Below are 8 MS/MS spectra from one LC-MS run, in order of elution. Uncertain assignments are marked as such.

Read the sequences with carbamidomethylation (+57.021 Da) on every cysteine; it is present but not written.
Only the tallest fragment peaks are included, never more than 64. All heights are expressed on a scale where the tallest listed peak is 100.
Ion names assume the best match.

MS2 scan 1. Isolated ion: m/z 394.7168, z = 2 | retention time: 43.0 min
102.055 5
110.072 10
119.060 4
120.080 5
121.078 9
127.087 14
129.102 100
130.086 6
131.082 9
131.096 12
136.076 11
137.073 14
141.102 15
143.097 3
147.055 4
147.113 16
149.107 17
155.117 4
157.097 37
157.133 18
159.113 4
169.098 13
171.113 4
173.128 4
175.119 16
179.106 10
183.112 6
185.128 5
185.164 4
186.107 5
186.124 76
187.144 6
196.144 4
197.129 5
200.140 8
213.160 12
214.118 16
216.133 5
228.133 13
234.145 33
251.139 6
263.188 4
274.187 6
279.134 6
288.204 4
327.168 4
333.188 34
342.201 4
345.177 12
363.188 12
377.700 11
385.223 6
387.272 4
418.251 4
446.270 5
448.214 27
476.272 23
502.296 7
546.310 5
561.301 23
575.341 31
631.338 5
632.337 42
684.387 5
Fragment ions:
m/z 175.119: y1 +R
m/z 333.188: y3 +GT
m/z 448.214: y4 +D
m/z 561.301: y5 +I
m/z 632.337: y6 +A
m/z 157.097: b2 +GV
m/z 228.133: b3 +A
m/z 129.102: a2
m/z 200.140: a3
Ranked matches:
  GVAIDGTR (confidence 75%)
Observed mass: 787.419 Da

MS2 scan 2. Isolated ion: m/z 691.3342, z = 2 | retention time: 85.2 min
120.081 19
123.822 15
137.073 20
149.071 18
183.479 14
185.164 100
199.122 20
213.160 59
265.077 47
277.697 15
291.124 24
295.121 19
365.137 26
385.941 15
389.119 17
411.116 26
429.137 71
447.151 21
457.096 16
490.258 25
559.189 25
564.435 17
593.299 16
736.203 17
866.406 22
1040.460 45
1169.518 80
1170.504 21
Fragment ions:
m/z 490.258: y4
m/z 866.406: y7 +FND
m/z 1040.460: y9 +SS
m/z 1169.518: y10 +E
m/z 213.160: b2 +IV
m/z 185.164: a2
m/z 120.081: imm(F)
Ranked matches:
  IVESSFNDSEVR (confidence 90%)
Mods: none
Formula: C58H92N16O23
Observed mass: 1380.654 Da
Order not fixed by the main ion series: I1-V2, F6-D8, S9-R12

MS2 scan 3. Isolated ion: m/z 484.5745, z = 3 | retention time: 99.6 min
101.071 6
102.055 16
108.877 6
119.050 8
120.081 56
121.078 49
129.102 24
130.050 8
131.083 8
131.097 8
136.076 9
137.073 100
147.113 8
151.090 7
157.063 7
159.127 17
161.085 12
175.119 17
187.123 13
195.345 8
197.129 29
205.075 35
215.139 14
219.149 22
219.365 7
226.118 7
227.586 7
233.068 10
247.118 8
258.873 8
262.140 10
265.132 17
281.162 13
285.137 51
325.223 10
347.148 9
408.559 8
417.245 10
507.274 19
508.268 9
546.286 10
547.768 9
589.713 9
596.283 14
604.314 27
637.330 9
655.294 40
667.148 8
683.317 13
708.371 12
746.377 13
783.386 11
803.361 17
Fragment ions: -
Ranked matches: unknown
Observed mass: 1450.702 Da

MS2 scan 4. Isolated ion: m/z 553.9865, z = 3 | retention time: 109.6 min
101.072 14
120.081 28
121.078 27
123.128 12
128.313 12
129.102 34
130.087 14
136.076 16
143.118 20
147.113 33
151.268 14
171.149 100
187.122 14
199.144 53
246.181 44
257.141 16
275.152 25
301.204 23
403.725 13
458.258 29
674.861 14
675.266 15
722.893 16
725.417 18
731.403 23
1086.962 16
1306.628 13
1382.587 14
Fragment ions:
m/z 147.113: y1 +K
m/z 246.181: y2 +V
m/z 458.258: y4 +PD
m/z 725.417: y7 +PVA
m/z 674.861: y13^2
m/z 731.403: y14^2 +L
m/z 199.144: b2 +VV
m/z 129.102: y1-H2O
m/z 130.087: y1-NH3
m/z 722.893: y14-NH3^2
m/z 171.149: a2
Ranked matches:
  VVLTGNHLTPVAPDVK (confidence 90%)
Mods: none
Formula: C75H126N20O22
Observed mass: 1658.938 Da
Order not fixed by the main ion series: T4-T9, P10-A12, P13-D14

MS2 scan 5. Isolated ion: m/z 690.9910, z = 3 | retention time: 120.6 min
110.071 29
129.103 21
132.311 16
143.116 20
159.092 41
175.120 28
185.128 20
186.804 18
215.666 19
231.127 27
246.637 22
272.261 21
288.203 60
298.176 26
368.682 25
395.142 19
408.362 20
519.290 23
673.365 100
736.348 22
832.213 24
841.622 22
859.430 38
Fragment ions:
m/z 175.120: y1 +R
m/z 288.203: y2 +I
m/z 673.365: y6
m/z 859.430: y7 +W
m/z 736.348: b6
m/z 368.682: b6^2
m/z 110.071: imm(H)
m/z 159.092: imm(W)
Ranked matches:
  AWHVNQM(+15.99)AGNSWGNVDIR (confidence 90%)
Mods: oxidation on M7
Formula: C89H131N29O27S
Observed mass: 2069.951 Da
Order not fixed by the main ion series: A1-Q6, M7-S11, G13-D16

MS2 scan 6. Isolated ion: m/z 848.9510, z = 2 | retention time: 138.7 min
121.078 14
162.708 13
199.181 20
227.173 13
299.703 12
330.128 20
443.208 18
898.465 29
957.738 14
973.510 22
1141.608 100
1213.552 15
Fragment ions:
m/z 973.510: y8
m/z 1141.608: y10 +PA
m/z 227.173: b2 +II
m/z 199.181: a2
m/z 330.128: internal-EEA
Ranked matches:
  IIEEAPAPNITPEFR (confidence 60%)
Observed mass: 1695.887 Da

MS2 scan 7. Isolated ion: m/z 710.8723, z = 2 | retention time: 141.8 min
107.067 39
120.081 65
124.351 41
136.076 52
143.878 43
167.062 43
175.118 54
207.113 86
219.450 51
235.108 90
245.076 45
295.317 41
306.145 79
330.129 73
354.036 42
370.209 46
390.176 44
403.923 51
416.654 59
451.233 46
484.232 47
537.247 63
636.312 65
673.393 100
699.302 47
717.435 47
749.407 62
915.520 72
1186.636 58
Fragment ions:
m/z 175.118: y1 +R
m/z 673.393: y6
m/z 915.520: y8 +EI
m/z 1186.636: y11 +AAE
m/z 235.108: b2 +SF
m/z 306.145: b3 +A
m/z 207.113: a2
m/z 330.129: internal-AEE
m/z 120.081: imm(F)
Ranked matches:
  SFAAEEISAQVLR (confidence 65%)
Observed mass: 1419.730 Da

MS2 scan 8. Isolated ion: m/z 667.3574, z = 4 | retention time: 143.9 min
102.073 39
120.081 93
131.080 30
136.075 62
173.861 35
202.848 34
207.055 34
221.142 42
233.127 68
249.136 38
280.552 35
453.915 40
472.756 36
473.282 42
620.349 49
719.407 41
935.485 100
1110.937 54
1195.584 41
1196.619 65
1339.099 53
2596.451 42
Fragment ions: -
Ranked matches: unassigned
Observed mass: 2665.400 Da

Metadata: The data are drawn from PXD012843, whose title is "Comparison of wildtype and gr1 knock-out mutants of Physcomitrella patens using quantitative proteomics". This sample is of Physcomitrium patens origin. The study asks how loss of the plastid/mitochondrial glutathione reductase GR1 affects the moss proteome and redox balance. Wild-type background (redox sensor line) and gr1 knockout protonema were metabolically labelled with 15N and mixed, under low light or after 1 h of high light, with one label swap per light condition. Recorded for this sample: material: protonema; treatment: high light; time: 1 h; mixed genotypes: wild type background (plastid roGFP2 sensor line) and gr1 knockout. Digested with trypsin. Data were collected with HCD fragmentation on Q Exactive.